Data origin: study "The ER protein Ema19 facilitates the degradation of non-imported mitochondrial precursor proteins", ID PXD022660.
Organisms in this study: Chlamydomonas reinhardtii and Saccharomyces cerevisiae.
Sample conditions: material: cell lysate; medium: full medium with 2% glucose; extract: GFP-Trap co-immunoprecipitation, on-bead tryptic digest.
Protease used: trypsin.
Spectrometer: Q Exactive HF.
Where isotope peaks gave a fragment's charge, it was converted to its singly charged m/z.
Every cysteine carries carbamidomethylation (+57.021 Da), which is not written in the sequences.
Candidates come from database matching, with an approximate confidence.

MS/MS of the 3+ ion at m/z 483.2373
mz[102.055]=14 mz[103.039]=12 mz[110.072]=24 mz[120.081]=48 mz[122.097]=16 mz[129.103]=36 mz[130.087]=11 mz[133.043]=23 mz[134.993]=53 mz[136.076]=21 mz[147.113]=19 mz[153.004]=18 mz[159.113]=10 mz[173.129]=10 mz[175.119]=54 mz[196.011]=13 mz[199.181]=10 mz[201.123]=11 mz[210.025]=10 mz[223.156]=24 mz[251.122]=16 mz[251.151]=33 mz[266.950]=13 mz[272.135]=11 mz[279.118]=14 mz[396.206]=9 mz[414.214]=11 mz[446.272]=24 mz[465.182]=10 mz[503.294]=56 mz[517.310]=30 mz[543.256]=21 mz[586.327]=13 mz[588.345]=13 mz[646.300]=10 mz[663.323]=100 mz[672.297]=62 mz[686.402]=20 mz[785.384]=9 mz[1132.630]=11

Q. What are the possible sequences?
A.
1. HIYEEICSQLR (0.99)

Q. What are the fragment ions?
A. {"y1+": 175.119, "y4+": 503.294, "y5+": 663.323, "b2+": 251.151, "b3+": 414.214, "b4+": 543.256, "b4++": 272.135, "b5+": 672.297, "b6+": 785.384, "y5-NH3+": 646.300, "b3-H2O+": 396.206, "a2+": 223.156, "immonium E": 102.055, "immonium H": 110.072, "immonium C(cam)": 133.043, "immonium Y": 136.076}

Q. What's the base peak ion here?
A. The identity of the m/z 663.323 peak is y5+: the last 5 residues (CSQLR), charge 1+.